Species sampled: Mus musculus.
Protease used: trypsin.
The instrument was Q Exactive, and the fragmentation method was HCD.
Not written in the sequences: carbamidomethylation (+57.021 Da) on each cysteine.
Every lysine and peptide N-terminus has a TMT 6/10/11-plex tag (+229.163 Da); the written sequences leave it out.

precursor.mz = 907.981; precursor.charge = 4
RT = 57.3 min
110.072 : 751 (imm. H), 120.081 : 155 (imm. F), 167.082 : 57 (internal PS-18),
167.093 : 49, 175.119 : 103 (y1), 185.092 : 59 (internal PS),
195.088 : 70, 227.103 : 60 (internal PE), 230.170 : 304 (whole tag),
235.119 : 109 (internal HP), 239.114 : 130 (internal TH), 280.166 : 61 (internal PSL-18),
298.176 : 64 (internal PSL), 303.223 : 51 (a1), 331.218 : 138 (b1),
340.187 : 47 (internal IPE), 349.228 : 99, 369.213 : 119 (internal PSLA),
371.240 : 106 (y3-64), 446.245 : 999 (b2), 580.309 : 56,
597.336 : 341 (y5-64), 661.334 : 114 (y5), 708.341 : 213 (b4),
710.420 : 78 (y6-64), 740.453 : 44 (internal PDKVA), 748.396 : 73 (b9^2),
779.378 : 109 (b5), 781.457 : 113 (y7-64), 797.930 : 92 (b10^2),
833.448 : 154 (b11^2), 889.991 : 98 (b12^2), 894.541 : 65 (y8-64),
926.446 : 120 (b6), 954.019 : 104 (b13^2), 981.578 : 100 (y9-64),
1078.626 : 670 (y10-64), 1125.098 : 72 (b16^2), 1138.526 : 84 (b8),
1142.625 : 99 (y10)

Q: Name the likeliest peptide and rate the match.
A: TN(+0.98)FDAFPDKVAIQLNDTHPSLAIPELM(+15.99)R
Confidence: 90%
Next best: TN(+0.98)FDAFPDKVAIQLNDTHPSLAIP(+15.99)ELMR, probability 10%
Too few site-determining ions to place the modification firmly.

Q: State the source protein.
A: Glycogen phosphorylase, muscle form (Pygm, Q9WUB3), residues 325 to 352; it is shared, with other genes numbering 1.

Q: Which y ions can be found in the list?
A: y1, y5 and y10.

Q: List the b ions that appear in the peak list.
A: b1, b2, b4, b5, b6, b8, b9, b10, b11, b12, b13 and b16.